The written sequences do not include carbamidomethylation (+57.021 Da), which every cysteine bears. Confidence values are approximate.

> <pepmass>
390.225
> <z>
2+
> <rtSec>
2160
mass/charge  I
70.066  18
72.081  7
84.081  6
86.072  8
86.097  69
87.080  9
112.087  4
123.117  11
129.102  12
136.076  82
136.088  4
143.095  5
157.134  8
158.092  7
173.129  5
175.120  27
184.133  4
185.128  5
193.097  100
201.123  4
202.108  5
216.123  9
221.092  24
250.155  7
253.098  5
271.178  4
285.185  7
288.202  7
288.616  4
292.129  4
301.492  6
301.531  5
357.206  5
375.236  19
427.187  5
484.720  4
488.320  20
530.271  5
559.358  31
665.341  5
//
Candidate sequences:
1. GYALSLR (prob. 0.99)
Modifications: none | Chemical formula: C35H58N10O10 | Calculated mass: 778.4337 Da | Share of listed intensity explained: 73% | Backbone bonds with an ion: 5 of 6 | Protein's organism: Streptomyces peucetius | Measured neutral mass: 778.435 Da | Order not fixed by the main ion series: G1-Y2
Peak assignments: 193.097 -> a2; 136.076 -> immonium Y; 86.097 -> immonium L/I; 559.358 -> y5; 175.120 -> y1; 221.092 -> b2; 488.320 -> y4; 375.236 -> y3; 157.134 -> int AL-CO; 158.092 -> y1-NH3; 288.202 -> y2; 185.128 -> int AL; 173.129 -> int LS-CO; 271.178 -> y2-NH3; 292.129 -> b3; 112.087 -> immonium R-NH3; 201.123 -> int LS

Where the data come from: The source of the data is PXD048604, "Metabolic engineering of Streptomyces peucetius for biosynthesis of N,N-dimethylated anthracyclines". Biological source: Streptomyces peucetius subsp. caesius. Protease for the digest: trypsin. MS2 spectra: HCD, acquired on Q Exactive HF.